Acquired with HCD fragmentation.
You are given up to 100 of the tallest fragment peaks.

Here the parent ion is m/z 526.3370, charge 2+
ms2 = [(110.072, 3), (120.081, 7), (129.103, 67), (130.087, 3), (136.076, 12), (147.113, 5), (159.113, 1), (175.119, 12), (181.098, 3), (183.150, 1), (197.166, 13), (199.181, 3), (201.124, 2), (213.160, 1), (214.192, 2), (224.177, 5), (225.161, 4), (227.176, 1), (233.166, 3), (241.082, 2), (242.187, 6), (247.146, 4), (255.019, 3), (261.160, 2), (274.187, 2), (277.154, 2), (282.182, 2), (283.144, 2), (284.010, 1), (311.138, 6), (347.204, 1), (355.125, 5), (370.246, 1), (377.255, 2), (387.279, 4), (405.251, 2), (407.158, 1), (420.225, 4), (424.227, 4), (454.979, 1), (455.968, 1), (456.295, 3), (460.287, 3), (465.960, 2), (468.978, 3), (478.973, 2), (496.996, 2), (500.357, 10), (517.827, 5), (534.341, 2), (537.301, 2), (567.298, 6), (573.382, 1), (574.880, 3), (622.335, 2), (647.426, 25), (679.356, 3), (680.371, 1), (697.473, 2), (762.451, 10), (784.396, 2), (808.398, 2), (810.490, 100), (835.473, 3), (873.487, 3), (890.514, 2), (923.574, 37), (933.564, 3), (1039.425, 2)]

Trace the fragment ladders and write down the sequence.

The precursor at m/z 526.3370, charge 2+, has a neutral mass of 1050.659 Da.

y ladder (C-terminus first), start = water + proton (19.018):
y1 175.119: +156.101 = R
y2 274.187: +99.068 = V
y4 500.357: +226.170 = maybe L/I + L/I
y5 647.426: +147.069 = F
y6 810.490: +163.064 = Y
y7 923.574: +113.084 = L/I
Remaining mass between the last y ion and MH+: 128.09 = K

b-ion series, N-terminus onward, starting at 1.007 (a proton):
b2 242.187: +241.180 = tentatively K + L/I, order unknown
b3 405.251: +163.064 = Y

Putting the steps together: KLYF(226.170 Da)VR. This is not a full sequence. Leu and Ile weigh the same, so both are written L.

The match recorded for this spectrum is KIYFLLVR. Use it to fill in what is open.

LL accounts for the 226.170 gap (calc. 226.168).
The peptide's calculated mass is 1050.659 Da.

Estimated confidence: confident
Fragment ions: {"120.081": "imm F", "136.076": "imm Y", "175.119": "y1", "199.181": "int(LL-CO)", "213.160": "int(LV)", "214.192": "a2", "224.177": "b2-H2O", "225.161": "b2-NH3", "227.176": "int(LL)", "233.166": "int(FL-CO)", "242.187": "b2", "261.160": "int(FL)", "274.187": "y2", "277.154": "int(IY)", "283.144": "int(YF-CO)", "311.138": "int(YF)", "370.246": "y3-NH3", "377.255": "a3", "405.251": "b3", "424.227": "int(IYF)", "500.357": "y4", "517.827": "prec-NH3^2", "647.426": "y5", "810.490": "y6", "923.574": "y7"}